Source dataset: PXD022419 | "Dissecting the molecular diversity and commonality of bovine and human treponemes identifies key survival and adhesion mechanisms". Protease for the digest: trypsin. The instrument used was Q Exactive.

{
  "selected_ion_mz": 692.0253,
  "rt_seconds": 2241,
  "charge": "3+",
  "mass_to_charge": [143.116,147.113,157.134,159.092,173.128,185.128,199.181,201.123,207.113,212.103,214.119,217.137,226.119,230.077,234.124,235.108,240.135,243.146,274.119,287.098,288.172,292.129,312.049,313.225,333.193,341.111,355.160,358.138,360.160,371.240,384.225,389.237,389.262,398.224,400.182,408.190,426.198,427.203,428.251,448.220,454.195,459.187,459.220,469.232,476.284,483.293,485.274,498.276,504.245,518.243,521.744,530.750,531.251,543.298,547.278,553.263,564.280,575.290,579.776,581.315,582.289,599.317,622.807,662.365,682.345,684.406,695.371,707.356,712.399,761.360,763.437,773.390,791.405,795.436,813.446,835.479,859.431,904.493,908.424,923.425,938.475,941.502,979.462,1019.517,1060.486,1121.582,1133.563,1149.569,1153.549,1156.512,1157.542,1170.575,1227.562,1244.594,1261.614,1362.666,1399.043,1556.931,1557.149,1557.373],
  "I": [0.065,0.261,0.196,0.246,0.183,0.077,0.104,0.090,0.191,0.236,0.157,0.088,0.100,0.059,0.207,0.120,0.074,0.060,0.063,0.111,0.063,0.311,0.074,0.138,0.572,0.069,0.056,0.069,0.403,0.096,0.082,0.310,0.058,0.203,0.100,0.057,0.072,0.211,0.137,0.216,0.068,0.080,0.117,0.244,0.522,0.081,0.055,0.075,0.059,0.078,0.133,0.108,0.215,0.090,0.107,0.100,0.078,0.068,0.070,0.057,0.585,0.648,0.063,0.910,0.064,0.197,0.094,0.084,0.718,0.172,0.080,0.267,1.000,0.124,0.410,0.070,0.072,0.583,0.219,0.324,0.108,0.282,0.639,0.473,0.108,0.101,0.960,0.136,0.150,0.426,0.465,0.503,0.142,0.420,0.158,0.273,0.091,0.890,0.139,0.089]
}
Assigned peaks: 147.113 y1 +K | 476.284 y4 +SNK | 662.365 y5 +W | 791.405 y6 +E | 904.493 y7 +L | 1019.517 y8 +D | 1133.563 y9 +N | 1261.614 y10 +Q | 1362.666 y11 +T | 313.225 b3 +KAI | 428.251 b4 +D | 485.274 b5 +G | 599.317 b6 +N | 712.399 b7 +L | 813.446 b8 +T | 941.502 b9 +Q | 1170.575 b11 +ND | 371.240 y3-H2O | 773.390 y6-H2O | 1244.594 y10-NH3 | 622.807 y10-NH3^2 | 582.289 b6-NH3 | 695.371 b7-NH3 | 795.436 b8-H2O | 398.224 b8-H2O^2 | 1153.549 b11-NH3 | 684.406 a7 | 157.134 internal AI-CO | 185.128 internal AI | 230.077 internal ND | 243.146 internal NK | 274.119 internal WS | 287.098 internal DGN | 358.138 internal QND | 400.182 internal IDGN | 459.187 internal TQND | 159.092 imm W
Proposed sequence: KAIDGNLTQNDLEWSNKK (0.99)
PTMs: none
Theoretical neutral mass: 2073.0491 Da
Error: +2.4 ppm
Matched intensity: 52%
Cleavages seen: 13 of 17
Protein match: Phosphoribosylamine--glycine ligase (purD, A0A0B7GZP3)
Neutral mass: 2073.054 Da
Residues whose order the peaks leave open: K1-I3, S15-K17